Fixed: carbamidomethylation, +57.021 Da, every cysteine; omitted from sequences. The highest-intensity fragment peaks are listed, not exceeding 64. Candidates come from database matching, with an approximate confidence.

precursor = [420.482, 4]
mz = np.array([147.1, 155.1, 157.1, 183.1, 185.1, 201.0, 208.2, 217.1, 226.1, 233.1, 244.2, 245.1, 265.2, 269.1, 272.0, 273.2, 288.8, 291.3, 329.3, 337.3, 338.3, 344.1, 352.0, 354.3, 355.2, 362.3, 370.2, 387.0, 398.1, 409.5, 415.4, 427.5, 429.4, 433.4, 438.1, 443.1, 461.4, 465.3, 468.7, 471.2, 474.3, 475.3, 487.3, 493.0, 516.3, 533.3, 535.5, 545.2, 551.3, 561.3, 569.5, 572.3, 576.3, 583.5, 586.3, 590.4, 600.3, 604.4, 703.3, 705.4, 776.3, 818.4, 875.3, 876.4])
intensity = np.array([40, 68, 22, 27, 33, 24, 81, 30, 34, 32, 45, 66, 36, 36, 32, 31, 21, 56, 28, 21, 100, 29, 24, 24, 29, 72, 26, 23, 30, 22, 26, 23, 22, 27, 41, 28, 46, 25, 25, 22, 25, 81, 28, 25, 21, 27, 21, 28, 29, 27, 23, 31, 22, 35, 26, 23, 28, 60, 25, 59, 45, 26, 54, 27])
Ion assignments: y1 = 155.1; y7^3+ = 269.1; y2 = 291.3; y3 = 362.3; b8-18^2+ = 429.4; b8^2+ = 438.1; y4 = 461.4; b4 = 475.3; b10^2+ = 545.2; a5 = 576.3; b5-18 = 586.3; y5 = 590.4; b5 = 604.4; b6 = 703.3; y6 = 705.4; b7 = 818.4; b8 = 875.3; b8 M+1 = 876.4
Likeliest peptide: R[Label:13C(6)15N(4)]K[Label:13C(6)15N(2)]GDEVDGVDEVAK[Label:13C(6)15N(2)]K[Label:13C(6)15N(2)] (prob. 0.99)
Mods: a heavy SILAC label on R1, a heavy SILAC label on K2, a heavy SILAC label on K14 and a heavy SILAC label on K15; Molecular formula: C44[13C]24H117N11[15N]10O26; Theoretical neutral mass: 1677.8987 Da; Explained intensity: 35%; Backbone bonds with an ion: 11 of 14; Protein: Poly [ADP-ribose] polymerase 1 (PARP1, P09874); Location: 208-222; Neutral mass: 1677.899 Da; Stretches of unproven order: R1-D4

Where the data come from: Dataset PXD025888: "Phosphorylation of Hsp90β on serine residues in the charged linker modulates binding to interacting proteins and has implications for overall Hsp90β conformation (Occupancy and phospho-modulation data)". The sample comes from Homo sapiens. Measured on Orbitrap Fusion. MS2 resolution: low (0.5 m/z tolerance).